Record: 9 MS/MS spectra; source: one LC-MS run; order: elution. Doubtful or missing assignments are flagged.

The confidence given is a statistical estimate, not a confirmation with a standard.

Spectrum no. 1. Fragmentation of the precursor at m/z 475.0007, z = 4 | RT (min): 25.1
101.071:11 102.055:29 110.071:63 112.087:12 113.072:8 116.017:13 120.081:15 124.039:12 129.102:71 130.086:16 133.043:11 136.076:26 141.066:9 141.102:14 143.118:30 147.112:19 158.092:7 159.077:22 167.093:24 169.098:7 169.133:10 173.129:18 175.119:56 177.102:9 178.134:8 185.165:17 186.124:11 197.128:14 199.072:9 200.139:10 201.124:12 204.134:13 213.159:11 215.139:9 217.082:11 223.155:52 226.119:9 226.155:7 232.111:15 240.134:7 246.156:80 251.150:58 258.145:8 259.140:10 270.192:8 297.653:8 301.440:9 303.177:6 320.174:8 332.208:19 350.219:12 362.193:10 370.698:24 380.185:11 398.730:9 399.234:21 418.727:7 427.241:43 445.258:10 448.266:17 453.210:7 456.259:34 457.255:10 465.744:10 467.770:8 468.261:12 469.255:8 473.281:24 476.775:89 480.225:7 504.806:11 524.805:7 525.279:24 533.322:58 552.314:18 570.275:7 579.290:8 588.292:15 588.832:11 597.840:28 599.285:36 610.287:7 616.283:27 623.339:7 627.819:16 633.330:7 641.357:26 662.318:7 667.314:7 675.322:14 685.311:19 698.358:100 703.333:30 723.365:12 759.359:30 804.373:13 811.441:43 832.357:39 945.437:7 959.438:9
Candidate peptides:
  RLEGC[Carbamidomethyl]SEIVLTH[Carbamidomethyl]GGRR (75%)
Ions assigned:
y8 2+	476.78
imm(H)	110.07
y9 2+	533.32
y1	175.12
y7 2+	427.24
b7	832.36
b4	456.26
b6	703.33
imm(E)	102.06
y10 2+	597.84
b5	616.28
y11 2+	641.36
y6 2+	370.70
b3	399.23
b6-H2O	685.31
y3 3+	130.09
a5	588.29
a6	675.32
imm(R-NH3)	112.09
y8-NH3 2+	468.26
y6-NH3	723.37
y10-H2O 2+	588.83
imm(C(cam))	133.04
y4	445.26
b2	270.19
y5 2+	320.17
y8-H2O 2+	467.77
y9-NH3 2+	524.81
b8	945.44
y7-NH3 2+	418.73
y1-NH3	158.09

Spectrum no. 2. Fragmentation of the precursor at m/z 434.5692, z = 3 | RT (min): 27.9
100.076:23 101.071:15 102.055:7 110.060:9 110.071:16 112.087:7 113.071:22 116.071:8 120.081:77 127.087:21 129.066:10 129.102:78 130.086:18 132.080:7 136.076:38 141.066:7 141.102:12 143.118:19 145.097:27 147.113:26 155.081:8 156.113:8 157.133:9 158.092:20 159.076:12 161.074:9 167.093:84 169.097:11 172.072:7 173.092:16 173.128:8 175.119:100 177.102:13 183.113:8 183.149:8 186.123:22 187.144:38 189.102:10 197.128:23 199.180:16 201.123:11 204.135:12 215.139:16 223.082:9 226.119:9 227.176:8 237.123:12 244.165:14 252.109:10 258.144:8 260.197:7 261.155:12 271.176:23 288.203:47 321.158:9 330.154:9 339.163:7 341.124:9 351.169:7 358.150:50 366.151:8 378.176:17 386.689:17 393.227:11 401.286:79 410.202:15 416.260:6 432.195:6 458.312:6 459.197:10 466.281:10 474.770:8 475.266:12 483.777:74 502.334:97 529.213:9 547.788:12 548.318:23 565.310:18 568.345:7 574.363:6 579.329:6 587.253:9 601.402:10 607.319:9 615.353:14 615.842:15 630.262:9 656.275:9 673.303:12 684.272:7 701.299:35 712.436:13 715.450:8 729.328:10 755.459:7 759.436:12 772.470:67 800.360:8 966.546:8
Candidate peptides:
  ATYH[Carbamidomethyl]GNVTLLR (90%)
Ions assigned:
y1	175.12
y4	502.33
y3	401.29
y8 2+	483.78
y7	772.47
YH[Carbamidomethyl] internal	358.15
y2	288.20
imm(Y)	136.08
TL-CO internal	187.14
b6	701.30
a2	145.10
y2-NH3	271.18
TL-H2O internal	197.13
y1-NH3	158.09
y9 2+	565.31
b2	173.09
LL-CO internal	199.18
imm(H)	110.07
TL internal	215.14
y8-NH3 2+	475.27
a6	673.30
VT internal	201.12
H[Carbamidomethyl]G internal	252.11
TYH[Carbamidomethyl] internal	459.20
y5	601.40
b5	587.25
YH[Carbamidomethyl]GN internal	529.21
y10-NH3 2+	607.32
YH[Carbamidomethyl]-CO internal	330.15
LL internal	227.18
y8	966.55
y8-H2O 2+	474.77
H[Carbamidomethyl]GN internal	366.15
VT-H2O internal	183.11
y6	715.45
b7	800.36
VT-CO internal	173.13
b2-H2O	155.08
imm(R-NH3)	112.09
b6-NH3	684.27
GN internal	172.07

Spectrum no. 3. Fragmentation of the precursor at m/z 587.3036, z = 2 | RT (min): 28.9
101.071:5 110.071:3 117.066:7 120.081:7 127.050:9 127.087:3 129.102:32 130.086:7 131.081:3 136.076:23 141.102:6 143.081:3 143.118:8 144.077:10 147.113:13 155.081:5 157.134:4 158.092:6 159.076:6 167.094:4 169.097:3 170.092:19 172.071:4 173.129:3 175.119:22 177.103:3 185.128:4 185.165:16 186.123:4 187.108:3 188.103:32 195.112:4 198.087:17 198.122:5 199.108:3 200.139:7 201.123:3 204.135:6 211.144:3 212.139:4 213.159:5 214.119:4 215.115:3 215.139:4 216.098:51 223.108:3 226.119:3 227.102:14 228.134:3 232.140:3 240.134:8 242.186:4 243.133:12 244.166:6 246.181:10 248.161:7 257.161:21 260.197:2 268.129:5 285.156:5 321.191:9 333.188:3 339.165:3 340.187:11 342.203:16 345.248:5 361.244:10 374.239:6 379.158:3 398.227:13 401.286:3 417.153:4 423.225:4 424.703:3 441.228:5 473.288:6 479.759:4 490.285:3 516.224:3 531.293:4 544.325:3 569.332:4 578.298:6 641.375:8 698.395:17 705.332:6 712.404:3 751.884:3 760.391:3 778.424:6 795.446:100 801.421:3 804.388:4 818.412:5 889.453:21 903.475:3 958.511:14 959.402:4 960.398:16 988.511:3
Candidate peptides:
  [Carbamidomethyl]-SAYPGPAGAGIR (65%)
Ions assigned:
y9	795.45
b2	216.10
a2	188.10
imm(Y)	136.08
y1	175.12
b2-H2O	198.09
y8	698.40
y10	958.51
y9 2+	398.23
y7 2+	321.19
y7	641.38
a1	117.07
y1-NH3	158.09
PA-CO internal	141.10
prec-H2O 2+	578.30
y9-NH3	778.42
y5	473.29
PG internal	155.08
y10 2+	479.76
PA internal	169.10
GPA internal	226.12
y6	544.33
PG-CO internal	127.09
b3	379.16

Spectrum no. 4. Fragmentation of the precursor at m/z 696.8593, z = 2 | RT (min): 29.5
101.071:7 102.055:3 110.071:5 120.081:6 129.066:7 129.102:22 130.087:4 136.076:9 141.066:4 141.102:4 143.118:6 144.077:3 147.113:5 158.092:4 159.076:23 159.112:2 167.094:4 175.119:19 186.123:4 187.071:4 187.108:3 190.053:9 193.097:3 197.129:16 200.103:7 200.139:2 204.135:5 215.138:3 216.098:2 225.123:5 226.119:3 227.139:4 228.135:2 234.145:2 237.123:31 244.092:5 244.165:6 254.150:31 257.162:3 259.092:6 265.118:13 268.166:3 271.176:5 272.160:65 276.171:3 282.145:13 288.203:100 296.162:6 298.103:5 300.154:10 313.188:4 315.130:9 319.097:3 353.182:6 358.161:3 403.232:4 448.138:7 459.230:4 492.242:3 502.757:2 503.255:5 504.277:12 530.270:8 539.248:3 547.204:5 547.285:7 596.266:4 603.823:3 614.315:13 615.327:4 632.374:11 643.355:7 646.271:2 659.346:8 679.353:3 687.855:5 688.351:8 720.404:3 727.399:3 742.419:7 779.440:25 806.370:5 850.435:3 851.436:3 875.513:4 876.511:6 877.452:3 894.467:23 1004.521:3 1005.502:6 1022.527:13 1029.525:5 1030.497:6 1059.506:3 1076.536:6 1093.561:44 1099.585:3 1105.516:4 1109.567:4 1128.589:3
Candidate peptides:
  E[Carbamidomethyl]IAQDFKTDLR (65%)
  [Carbamidomethyl]-EIAQDFKTDLR (20%)
The site of the modification is ambiguous.
Ions assigned for the first candidate:
y2	288.20
a2	272.16
y9	1093.56
y6	779.44
a1	159.08
y7	894.47
y1	175.12
b2-H2O	282.15
y8	1022.53
y4	504.28
y5	632.37
b2	300.15
AQD internal	315.13
prec-NH3 2+	688.35
y9 2+	547.29
AQ internal	200.10
imm(Q)	101.07
y8-NH3	1005.50
b3-H2O	353.18
y9-NH3	1076.54
imm(F)	120.08
y2-NH3	271.18
y8-NH3 2+	503.26
QD internal	244.09
prec-H2O 2+	687.86
y3	403.23
b9	1105.52
y1-NH3	158.09
IAQ internal	313.19
b5-H2O	596.27
FK internal	276.17
y8-H2O	1004.52
y10 2+	603.82
DFKT internal	492.24
QD-CO internal	216.10
y8-H2O 2+	502.76

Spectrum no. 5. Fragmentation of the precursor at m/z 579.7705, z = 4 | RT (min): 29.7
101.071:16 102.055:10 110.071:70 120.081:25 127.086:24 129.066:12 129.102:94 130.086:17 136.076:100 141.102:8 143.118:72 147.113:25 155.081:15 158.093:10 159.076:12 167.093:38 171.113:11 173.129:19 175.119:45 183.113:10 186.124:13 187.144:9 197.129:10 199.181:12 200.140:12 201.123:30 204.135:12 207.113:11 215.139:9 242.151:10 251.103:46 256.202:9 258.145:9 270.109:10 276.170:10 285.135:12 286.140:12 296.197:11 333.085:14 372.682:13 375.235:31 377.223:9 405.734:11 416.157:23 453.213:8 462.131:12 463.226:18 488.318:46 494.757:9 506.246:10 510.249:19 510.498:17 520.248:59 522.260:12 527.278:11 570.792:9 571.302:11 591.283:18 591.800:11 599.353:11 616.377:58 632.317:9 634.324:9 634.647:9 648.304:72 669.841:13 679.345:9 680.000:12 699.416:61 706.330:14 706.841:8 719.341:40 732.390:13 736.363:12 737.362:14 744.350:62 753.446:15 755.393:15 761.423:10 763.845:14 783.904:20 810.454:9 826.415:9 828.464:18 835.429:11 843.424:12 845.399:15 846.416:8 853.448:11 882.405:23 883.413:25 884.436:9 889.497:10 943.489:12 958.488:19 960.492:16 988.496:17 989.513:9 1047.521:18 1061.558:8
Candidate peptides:
  DYHFKVDNDENEH[Carbamidomethyl]QLSLR (45%)
  DYHFKVDNDENE[Carbamidomethyl]HQLSLR (25%)
The site of the modification is ambiguous.
Ions assigned for the first candidate:
imm(Y)	136.08
imm(H)	110.07
y5	616.38
a2	251.10
y4	488.32
y1	175.12
y3	375.24
imm(F)	120.08
b3	416.16
y16 4+	510.25
y16 4+ iso1	510.50
imm(Q)	101.07
y11 2+	706.33
y12 2+	763.85
y16 3+	680.00
y6 2+	405.73
y5-NH3	599.35
y9 2+	591.80
y8 2+	527.28
imm(E)	102.06
y1-NH3	158.09
y6	810.45
b7 2+	453.21

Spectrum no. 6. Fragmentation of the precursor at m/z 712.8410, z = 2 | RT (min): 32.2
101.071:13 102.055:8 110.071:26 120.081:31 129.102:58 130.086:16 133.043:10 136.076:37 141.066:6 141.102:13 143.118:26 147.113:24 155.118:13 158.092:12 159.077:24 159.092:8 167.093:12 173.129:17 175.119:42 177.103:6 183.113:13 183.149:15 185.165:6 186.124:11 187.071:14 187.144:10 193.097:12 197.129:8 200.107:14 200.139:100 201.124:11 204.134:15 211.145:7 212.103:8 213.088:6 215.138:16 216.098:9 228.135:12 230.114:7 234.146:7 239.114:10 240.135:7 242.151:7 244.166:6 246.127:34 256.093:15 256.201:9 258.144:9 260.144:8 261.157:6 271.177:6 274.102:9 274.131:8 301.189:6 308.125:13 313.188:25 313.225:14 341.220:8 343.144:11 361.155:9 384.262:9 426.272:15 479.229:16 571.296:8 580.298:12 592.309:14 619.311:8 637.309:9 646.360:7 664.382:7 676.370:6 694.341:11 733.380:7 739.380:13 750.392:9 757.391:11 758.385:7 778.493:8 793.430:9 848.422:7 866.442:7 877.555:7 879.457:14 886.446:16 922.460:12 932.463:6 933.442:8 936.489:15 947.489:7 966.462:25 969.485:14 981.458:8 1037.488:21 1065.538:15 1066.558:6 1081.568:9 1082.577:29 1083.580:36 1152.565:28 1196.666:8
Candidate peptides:
  DASLDEEFDRVK selected as M+1 (90%)
Ions assigned:
y1-H2O	129.10
imm(F)	120.08
a2	159.08
y1	147.11
y8	1037.49
y1-NH3	130.09
b3-H2O	256.09
b2	187.07
y7	922.46
b3	274.10
y6	793.43
y10 2+	619.31
imm(E)	102.06
y5-H2O	646.36
y5	664.38

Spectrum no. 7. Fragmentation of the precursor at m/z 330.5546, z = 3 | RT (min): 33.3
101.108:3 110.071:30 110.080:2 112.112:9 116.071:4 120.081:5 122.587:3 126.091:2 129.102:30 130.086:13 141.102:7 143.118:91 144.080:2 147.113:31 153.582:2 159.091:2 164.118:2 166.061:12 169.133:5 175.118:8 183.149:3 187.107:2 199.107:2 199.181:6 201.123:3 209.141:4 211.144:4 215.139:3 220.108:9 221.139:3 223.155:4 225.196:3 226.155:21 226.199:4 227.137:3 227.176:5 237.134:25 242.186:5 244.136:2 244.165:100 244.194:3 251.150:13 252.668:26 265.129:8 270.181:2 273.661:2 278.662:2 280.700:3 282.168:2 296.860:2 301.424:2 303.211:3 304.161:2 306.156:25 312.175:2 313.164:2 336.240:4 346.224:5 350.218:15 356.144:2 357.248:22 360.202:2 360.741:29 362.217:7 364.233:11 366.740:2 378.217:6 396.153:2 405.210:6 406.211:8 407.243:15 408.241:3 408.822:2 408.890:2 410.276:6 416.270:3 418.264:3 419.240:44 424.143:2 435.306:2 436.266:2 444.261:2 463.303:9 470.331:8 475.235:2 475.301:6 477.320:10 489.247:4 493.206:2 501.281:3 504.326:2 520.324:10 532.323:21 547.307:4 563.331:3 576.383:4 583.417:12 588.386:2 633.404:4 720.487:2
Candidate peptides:
  [Carbamidomethyl]-LVHLILPK (90%)
Ions assigned:
y2	244.17
a1	143.12
y1	147.11
y1-H2O	129.10
imm(H)	110.07
y6 2+	360.74
VH internal	237.13
y3	357.25
y2-H2O	226.16
VHL internal	350.22
b3	407.24
y1-NH3	130.09
HL internal	251.15
y5	583.42
HLI internal	364.23
HLIL internal	477.32
b4	520.32
VHLI internal	463.30
y4	470.33
y7 2+	410.28
LI-CO internal	199.18
LI internal	227.18
a2	242.19
b5	633.40
HL-CO internal	223.16
LP internal	211.14
VH-CO internal	209.14
imm(K)	101.11
y2 2+	122.59
y2-NH3	227.14
LP-CO internal	183.15
b2	270.18

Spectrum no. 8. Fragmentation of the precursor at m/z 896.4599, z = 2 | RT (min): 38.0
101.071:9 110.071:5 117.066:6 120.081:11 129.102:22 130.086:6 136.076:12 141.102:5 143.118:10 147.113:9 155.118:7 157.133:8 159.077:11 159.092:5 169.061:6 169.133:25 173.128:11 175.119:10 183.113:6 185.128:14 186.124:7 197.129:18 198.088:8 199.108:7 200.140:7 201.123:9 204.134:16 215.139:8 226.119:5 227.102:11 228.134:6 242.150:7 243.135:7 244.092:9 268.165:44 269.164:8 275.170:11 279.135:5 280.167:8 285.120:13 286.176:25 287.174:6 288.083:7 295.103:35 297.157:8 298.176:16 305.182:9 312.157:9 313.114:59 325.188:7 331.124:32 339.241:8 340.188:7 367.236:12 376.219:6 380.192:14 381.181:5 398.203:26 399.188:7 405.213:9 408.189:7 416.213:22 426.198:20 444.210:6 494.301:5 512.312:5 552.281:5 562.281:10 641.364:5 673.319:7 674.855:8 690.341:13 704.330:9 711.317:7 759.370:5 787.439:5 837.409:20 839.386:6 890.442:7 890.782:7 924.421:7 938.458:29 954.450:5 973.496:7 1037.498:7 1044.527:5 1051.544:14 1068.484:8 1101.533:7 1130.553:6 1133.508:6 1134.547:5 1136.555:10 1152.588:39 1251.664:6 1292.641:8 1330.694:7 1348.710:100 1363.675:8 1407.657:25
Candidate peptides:
  EGGSIPVTLTFQE[Carbamidomethyl]ATGK (90%)
Ions assigned:
y12	1348.71
b4-H2O	313.11
y10	1152.59
b4	331.12
y8	938.46
a5	416.21
y1-H2O	129.10
y7	837.41
b5-H2O	426.20
y2	204.13
SIP internal	298.18
y9	1051.54
y6	690.34
imm(F)	120.08
a2	159.08
y5	562.28
imm(Q)	101.07
y3	305.18
y1	147.11
b3	244.09
y12 2+	674.86
SIP-H2O internal	280.17
y12-H2O	1330.69
y2-H2O	186.12
y6-NH3	673.32
b5	444.21
y4	376.22
y3-H2O	287.17
y11	1251.66
y1-NH3	130.09
b2-H2O	169.06

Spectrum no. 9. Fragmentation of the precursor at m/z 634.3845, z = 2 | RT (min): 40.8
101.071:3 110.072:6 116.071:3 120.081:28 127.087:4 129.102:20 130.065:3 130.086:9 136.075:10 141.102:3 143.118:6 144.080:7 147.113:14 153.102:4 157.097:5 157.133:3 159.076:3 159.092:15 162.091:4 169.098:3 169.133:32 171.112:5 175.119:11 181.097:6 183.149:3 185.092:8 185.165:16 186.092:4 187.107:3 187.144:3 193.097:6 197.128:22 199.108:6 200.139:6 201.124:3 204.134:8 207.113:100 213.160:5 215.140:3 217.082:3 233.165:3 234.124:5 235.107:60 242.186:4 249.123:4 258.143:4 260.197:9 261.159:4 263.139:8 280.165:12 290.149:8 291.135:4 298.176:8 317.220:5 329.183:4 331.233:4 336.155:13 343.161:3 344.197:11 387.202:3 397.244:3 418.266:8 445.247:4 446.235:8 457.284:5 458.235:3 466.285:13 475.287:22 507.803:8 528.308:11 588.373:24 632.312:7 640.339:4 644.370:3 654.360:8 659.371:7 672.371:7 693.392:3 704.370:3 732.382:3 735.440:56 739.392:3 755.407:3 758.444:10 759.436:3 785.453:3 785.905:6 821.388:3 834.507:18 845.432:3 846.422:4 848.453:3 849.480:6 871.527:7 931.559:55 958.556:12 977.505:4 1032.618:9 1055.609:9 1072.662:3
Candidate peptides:
  VLPSIVNE[Carbamidomethyl]VLK (40%)
Ions assigned:
y1-H2O	129.10
a2	185.17
y1	147.11
y8	958.56
y9 2+	528.31
y6	758.44
y9	1055.61
y1-NH3	130.09
y2	260.20
y5	659.37
y7	871.53
b2	213.16
y2-H2O	242.19
b4	397.24

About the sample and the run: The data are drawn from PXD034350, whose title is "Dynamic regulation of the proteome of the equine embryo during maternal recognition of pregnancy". Taxonomy: Equus caballus. Sample details: material: embryo (conceptus). The protein sample was treated with trypsin for digestion. MS/MS on Q Exactive HF, fragmentation by HCD.